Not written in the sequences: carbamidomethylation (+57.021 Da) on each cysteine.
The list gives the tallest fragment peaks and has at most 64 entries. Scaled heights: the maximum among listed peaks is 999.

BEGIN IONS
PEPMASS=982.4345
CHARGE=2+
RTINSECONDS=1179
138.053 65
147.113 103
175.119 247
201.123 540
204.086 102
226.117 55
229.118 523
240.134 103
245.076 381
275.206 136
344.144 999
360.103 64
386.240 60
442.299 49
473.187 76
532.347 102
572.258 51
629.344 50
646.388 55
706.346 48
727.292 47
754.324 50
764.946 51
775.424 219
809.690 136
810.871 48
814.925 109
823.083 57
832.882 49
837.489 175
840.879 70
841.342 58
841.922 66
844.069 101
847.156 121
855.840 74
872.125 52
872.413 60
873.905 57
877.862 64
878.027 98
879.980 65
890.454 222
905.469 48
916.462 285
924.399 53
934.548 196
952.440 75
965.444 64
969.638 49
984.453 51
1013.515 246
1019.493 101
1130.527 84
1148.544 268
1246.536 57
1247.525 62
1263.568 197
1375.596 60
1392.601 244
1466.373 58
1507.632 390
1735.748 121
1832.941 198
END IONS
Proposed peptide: VEDLDEDEEDENKEKK (0.99)
Modified residues: none
Calculated mass: 1962.8542 Da
Precursor mass error: +0.1 ppm
Observed mass: 1962.854 Da
Stretches of unproven order: V1-E2, K13-E14
Ion assignments:
y1 147.113
a2 201.123
b2 229.118
int ED 245.076
y2 275.206
b3 344.144
int DED 360.103
y3-H2O 386.240
int EDLD 473.187
y4 532.347
b5 572.258
y5 646.388
y12(2+) 754.324
y6 775.424
y13(2+) 810.871
y7 890.454
y15-NH3(2+) 924.399
y8 1019.493
y9-H2O 1130.527
y9 1148.544
y10-NH3 1246.536
y10 1263.568
y11-NH3 1375.596
y11 1392.601
y12 1507.632
y14 1735.748

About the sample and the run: Sample organism: Schistosoma mansoni. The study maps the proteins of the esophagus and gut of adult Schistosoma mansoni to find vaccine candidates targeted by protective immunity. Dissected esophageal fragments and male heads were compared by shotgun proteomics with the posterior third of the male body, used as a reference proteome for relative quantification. Recorded for this sample: material: male posterior third (back end); time: adult, 45 days after mouse infection; sex: male. Cleavage enzyme: trypsin.